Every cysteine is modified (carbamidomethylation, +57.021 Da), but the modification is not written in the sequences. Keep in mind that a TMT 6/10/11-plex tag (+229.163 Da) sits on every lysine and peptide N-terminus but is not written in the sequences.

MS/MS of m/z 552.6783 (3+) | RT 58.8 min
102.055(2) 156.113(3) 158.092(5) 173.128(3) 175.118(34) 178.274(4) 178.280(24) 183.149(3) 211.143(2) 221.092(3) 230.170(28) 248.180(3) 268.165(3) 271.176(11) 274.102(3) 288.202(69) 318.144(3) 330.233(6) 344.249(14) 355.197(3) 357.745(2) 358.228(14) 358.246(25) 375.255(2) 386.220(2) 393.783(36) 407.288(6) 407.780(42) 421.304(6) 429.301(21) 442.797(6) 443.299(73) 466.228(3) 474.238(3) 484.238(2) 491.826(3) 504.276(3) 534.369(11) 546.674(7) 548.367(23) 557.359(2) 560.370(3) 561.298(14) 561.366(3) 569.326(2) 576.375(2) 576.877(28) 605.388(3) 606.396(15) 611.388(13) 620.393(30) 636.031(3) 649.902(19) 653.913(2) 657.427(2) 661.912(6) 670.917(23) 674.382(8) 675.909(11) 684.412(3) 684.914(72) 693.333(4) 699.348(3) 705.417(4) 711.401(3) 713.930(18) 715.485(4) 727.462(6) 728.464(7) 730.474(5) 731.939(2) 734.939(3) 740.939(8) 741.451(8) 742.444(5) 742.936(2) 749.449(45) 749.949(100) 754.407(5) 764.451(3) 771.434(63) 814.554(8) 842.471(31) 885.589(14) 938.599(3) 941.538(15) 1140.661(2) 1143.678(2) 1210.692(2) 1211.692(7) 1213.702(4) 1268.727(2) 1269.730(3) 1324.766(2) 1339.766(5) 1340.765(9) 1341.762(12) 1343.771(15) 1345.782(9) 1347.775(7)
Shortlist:
- QKVAPLGSELR (confidence 99%)
Modifications: only the fixed ones; Chemical formula: C68[13C]8H132N18[15N]2O20; Monoisotopic mass: 1655.0136 Da; Mass error: -0.3 ppm; Explained intensity: 58%; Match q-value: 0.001
Explained peaks: 102.06 [imm(E)], 158.09 [y1-17], 175.12 [y1], 183.15 [int(PL-28)], 211.14 [int(PL)], 230.17 [whole tag], 268.17 [int(VAP)], 271.18 [y2-17], 274.10 [int(GSE)], 288.20 [y2], 330.23 [a1], 355.20 [int(PLGS)], 358.23 [b1], 358.25 [b2(2+)], 386.22 [y7(2+)], 407.78 [b3(2+)], 443.30 [b4(2+)], 484.24 [int(PLGSE)], 491.83 [b5(2+)], 504.28 [y4], 546.67 [precursor-18(3+)], 548.37 [b6(2+)], 561.30 [y5], 576.88 [b7(2+)], 611.39 [b8-18(2+)], 620.39 [b8(2+)], 649.90 [y10(2+)], 674.38 [y6], 675.91 [b9-18(2+)], 684.91 [b9(2+)], 715.49 [b2], 741.45 [b10(2+)], 754.41 [y7-17], 771.43 [y7], 814.55 [b3], 842.47 [y8], 885.59 [b4], 941.54 [y9]

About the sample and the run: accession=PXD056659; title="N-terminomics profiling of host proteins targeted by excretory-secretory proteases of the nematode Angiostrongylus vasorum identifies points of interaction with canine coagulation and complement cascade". Organisms in this study: Canis lupus familiaris and Angiostrongylus vasorum. Conditions of this sample: material: serum; health: healthy; tmt channels: Angiostrongylus vasorum ESP-treated and PBS control, 5 dogs each; extract: post-polymer N-terminal peptides (TAILS). Proteolytic enzyme: trypsin. Spectra were recorded on Orbitrap Fusion Lumos using HCD fragmentation.